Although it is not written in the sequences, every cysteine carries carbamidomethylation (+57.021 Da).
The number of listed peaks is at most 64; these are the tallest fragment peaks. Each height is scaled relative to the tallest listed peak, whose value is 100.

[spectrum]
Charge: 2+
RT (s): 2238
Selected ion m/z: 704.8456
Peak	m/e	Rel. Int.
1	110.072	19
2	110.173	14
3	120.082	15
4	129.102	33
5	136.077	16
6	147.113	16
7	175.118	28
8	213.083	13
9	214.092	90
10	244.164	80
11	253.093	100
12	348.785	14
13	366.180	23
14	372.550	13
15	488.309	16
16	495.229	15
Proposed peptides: {"DHIEAIANWDPK": "90%"}
Mass error: -1.2 ppm
Explained intensity: 57%
Cleavages seen: 5 of 11
Source protein: Aconitate hydratase A (acn, O53166)
Neutral mass: 1407.677 Da
Ions assigned:
m/z 110.072: immonium H
m/z 129.102: y1-H2O
m/z 147.113: y1
m/z 244.164: y2
m/z 253.093: b2
m/z 366.180: b3
m/z 495.229: b4

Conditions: Species sampled: Mycobacterium tuberculosis. Recorded for this sample: material: cells; medium: Middlebrook 7H9 with OADC; extract: whole-cell lysate, in-gel trypsin digest. Protease: trypsin. Which instrument? Q Exactive.